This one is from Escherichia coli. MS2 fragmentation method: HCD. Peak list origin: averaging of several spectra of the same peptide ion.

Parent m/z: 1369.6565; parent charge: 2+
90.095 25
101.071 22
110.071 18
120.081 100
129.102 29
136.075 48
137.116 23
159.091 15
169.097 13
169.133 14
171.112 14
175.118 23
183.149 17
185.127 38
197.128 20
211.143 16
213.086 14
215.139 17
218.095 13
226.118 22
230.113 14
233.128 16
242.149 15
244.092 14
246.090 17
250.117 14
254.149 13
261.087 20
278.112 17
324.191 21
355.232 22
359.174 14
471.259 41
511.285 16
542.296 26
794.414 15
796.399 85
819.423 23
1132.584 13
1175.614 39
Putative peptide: Q[Gln->pyro-Glu]VLFALSSDDGDQGFPGNLGATVQYR 60%
Peaks accounted for: 101.071 imm. Q; 120.081 imm. F; 136.075 imm. Y; 175.118 y(1); 230.113 internal GAT; 242.149 internal LGA; 324.191 b(3); 359.174 internal GFPG; 471.259 b(4); 542.296 b(5); 794.414 y(7); 1175.614 y(11)